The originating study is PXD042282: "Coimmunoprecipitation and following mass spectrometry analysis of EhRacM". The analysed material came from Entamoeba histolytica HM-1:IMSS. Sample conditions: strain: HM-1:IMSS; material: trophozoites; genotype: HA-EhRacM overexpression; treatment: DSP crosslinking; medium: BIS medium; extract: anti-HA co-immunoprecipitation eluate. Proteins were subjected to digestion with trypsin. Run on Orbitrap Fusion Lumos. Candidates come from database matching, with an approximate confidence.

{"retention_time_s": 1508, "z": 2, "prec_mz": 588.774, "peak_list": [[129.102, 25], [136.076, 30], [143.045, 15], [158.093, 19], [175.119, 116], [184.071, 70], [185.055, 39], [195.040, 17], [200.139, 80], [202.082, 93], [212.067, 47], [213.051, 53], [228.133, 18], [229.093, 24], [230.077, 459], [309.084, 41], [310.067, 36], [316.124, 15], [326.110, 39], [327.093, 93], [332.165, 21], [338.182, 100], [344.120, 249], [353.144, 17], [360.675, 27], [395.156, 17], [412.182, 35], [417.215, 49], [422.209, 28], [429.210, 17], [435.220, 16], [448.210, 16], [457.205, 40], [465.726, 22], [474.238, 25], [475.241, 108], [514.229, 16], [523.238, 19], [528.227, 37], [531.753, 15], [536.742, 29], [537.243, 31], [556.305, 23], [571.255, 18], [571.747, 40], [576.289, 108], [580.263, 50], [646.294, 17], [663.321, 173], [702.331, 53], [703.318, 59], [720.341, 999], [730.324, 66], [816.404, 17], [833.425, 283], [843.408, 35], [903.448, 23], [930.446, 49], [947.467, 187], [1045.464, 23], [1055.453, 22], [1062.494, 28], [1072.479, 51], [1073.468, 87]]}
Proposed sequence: NDNLGSTHYR, 0.99
Modified residues: none; Elemental formula: C48H73N17O18; Monoisotopic mass: 1175.5319 Da; Matched intensity: 82%; Backbone bonds with an ion: 9 of 9; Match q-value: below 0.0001; Organism: Entamoeba histolytica
Labelled peaks:
136.076	immonium Y
158.093	y1-17
175.119	y1
200.139	internal-NL-28
202.082	a2
212.067	b2-18
213.051	b2-17
228.133	internal-NL
230.077	b2
316.124	a3
326.110	b3-18
327.093	b3-17
332.165	y5^2+
338.182	y2
344.120	b3
360.675	y6^2+
417.215	y7^2+
429.210	a4
457.205	b4
465.726	y8-17^2+
474.238	y8^2+
475.241	y3
514.229	b5
523.238	y9-17^2+
531.753	y9^2+
576.289	y4
580.263	p-17^2+
646.294	y5-17
663.321	y5
702.331	y6-18
703.318	y6-17
720.341	y6
816.404	y7-17
833.425	y7
930.446	y8-17
947.467	y8
1045.464	y9-17
1062.494	y9